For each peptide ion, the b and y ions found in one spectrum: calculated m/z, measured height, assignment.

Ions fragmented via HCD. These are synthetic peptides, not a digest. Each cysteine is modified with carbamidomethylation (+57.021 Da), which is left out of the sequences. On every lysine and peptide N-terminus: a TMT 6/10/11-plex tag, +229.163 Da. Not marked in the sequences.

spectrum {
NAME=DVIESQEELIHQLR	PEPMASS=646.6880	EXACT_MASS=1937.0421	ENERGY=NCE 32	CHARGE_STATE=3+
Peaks
553.320|100 y4
686.392|86 b4
666.405|65 y5
557.350|63 b3
779.489|41 y6
908.531|38 y7
416.262|36 y3
773.424|34 b5
277.164|31 y4^2+
444.266|31 b2
1037.574|31 y8
1159.568|29 b8
901.483|25 b6
1030.525|18 b7
175.119|15 y1
1272.652|15 b9
333.706|13 y5^2+
288.203|12 y2
390.248|9 y6^2+
454.769|8 y7^2+
1385.736|8 b10
519.291|7 y8^2+
626.836|7 y10^2+
825.930|7 b12^2+
345.197|6 b1
761.901|6 b11^2+
882.472|4 b13^2+
1165.632|4 y9
1252.664|4 y10
583.320|2 y9^2+
747.899|2 y12^2+
691.357|1 y11^2+
1381.707|1 y11
}

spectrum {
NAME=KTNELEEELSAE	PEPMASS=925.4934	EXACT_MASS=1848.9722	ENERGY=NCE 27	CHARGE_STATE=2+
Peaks
716.390|100 b8^2+
772.932|71 b9^2+
816.448|45 b10^2+
651.869|24 b7^2+
587.348|16 b6^2+
851.967|12 b11^2+
148.060|7 y1
219.098|6 y2
306.130|5 y3
419.214|4 y4
1173.688|3 b6
587.428|2 b1
931.561|2 b4
1044.645|2 b5
1302.731|2 b7
1431.773|2 b8
548.256|1 y5
}

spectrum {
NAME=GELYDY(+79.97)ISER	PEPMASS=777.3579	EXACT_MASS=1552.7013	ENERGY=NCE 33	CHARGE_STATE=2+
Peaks
807.409|100 b5
175.119|89 y1
747.307|80 y5
416.234|49 b2
1050.438|31 b6
529.318|29 b3
692.382|20 b4
1163.522|20 b7
1379.597|20 b9
391.194|19 y3
1138.482|19 y8
304.162|18 y2
1025.398|18 y7
287.192|14 b1
862.334|13 y6
1250.554|6 b8
504.278|4 y4
1267.524|4 y9
}

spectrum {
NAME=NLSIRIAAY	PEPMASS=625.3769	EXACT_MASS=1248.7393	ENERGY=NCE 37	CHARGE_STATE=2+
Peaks
407.261|100 b5^2+
182.081|82 y1
793.457|59 y7
906.541|56 y8
344.213|46 b1
657.413|44 b4
457.297|38 b2
499.321|38 b7^2+
534.840|36 b8^2+
253.118|31 y2
706.425|15 y6
463.803|10 b6^2+
593.341|10 y5
}

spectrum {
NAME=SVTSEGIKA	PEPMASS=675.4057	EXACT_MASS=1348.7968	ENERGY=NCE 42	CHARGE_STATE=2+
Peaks
317.202|100 b1
790.414|76 b6
447.313|72 y2
617.418|61 y4
416.271|59 b2
733.393|50 b5
517.318|41 b3
903.498|38 b7
934.541|35 y7
604.350|33 b4
833.493|29 y6
630.882|16 b8^2+
746.461|16 y5
560.397|12 y3
1033.609|11 y8
}

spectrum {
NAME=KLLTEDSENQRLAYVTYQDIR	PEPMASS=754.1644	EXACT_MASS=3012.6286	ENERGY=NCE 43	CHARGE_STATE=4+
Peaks
288.203|100 y2
175.119|36 y1
579.860|13 b6^2+
294.218|12 b1^2+
350.760|12 b2^2+
407.302|8 b3^2+
587.428|5 b1
623.376|5 b7^2+
687.898|5 b8^2+
457.826|4 b4^2+
795.400|4 y6
522.347|3 b5^2+
894.468|3 y7
653.042|2 b13^3+
694.352|2 y5
700.512|2 b2
744.919|2 b9^2+
808.948|2 b10^2+
928.469|2 y15^2+
1057.531|2 y8
1128.568|2 y9
1241.652|2 y10
403.230|1 y3
531.289|1 y4
591.668|1 b11^3+
707.397|1 b14^3+
979.060|1 b13^2+
1060.591|1 b14^2+
}

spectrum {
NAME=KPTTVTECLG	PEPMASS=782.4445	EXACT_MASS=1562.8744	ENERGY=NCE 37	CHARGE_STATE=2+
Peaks
608.371|100 b7^2+
587.428|70 b1
543.850|61 b6^2+
688.386|55 b8^2+
493.326|49 b5^2+
1215.735|19 b7
886.576|17 b4
985.645|16 b5
1086.692|10 b6
349.154|8 y3
189.123|6 y2
744.928|6 b9^2+
785.529|5 b3
1375.766|4 b8
977.461|2 y9
684.481|1 b2
}

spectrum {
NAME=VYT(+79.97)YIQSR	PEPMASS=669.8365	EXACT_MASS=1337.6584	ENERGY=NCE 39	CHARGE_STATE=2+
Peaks
329.239|100 b1
175.119|85 y1
666.357|37 y5
492.302|30 b2
390.210|25 y3
262.151|23 y2
503.294|16 y4
949.463|2 b5
}

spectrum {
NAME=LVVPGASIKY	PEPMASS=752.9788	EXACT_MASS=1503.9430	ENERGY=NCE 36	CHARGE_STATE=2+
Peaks
964.567|100 y7
442.323|59 b2
541.391|47 b3
343.254|34 b1
1063.635|19 y8
539.339|17 y2
1162.703|12 y9
739.455|8 y4
662.442|7 b9^2+
867.514|7 y6
652.423|5 y3
810.492|5 y5
853.534|4 b7
482.787|2 y7^2+
695.465|2 b5
766.502|2 b6
966.619|2 b8
}